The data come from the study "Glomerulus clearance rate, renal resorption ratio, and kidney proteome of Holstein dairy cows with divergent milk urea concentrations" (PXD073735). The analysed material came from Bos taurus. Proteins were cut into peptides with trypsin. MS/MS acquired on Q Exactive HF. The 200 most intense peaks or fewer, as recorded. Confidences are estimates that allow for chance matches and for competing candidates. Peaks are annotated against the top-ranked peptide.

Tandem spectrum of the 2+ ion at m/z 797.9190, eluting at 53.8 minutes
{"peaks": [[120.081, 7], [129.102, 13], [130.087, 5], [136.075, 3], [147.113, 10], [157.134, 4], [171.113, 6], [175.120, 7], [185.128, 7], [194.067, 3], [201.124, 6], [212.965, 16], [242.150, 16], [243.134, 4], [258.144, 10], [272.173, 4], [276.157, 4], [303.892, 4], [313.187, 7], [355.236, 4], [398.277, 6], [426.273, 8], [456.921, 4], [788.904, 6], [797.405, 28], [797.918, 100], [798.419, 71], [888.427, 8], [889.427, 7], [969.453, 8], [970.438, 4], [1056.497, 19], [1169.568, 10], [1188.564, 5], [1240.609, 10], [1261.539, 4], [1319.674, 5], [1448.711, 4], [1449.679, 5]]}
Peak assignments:
* 797.918 = prec^2
* 798.419 = prec^2 iso1
* 1056.497 = y10
* 242.150 = b3
* 129.102 = y1-H2O
* 1240.609 = y12
* 147.113 = y1
* 258.144 = y2-H2O
* 1169.568 = y11
* 969.453 = y9
* 426.273 = b5
* 185.128 = AL internal
* 313.187 = GALA internal
* 788.904 = prec-H2O^2
* 201.124 = LS internal
* 171.113 = b2
* 398.277 = a5
* 130.087 = y1-NH3
* 1319.674 = b14
* 1448.711 = b15
* 276.157 = y2
* 355.236 = b4
* 157.134 = AL-CO internal
* 243.134 = LE internal
What it could be:
1. LGALALSPEGSTSLEK plus a sodium ion in place of a proton (+21.982 Da), site not determined	0.90
Protein: Cadherin-16 (CDH16, Q5E9G7)
Position in protein: 186-201